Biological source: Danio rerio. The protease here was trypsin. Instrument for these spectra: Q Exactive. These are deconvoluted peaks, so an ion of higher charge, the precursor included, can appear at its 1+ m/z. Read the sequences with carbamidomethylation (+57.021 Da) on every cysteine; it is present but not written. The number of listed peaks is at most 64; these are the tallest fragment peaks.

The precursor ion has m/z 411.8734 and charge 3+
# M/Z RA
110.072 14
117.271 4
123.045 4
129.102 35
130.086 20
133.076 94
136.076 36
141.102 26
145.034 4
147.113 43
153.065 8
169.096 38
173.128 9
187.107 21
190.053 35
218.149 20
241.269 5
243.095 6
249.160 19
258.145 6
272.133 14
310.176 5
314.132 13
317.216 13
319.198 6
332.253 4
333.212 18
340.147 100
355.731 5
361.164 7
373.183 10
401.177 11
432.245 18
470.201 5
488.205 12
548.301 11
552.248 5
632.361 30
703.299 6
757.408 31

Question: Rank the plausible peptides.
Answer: RDESTNVDVAK 0.99

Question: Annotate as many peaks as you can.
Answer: y1-H2O = 129.102; y1-NH3 = 130.086; y1 = 147.113; y2 = 218.149; b2 = 272.133; y3 = 317.216; a3 = 373.183; b3 = 401.177; y4 = 432.245; b4-H2O = 470.201; b4 = 488.205; b6 = 703.299

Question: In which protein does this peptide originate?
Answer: Annexin (anxa3b, A8E5E5), residues 180 to 190.

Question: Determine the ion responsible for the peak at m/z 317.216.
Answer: The peak at m/z 317.216 is y3: the last 3 residues (VAK), charge 1+.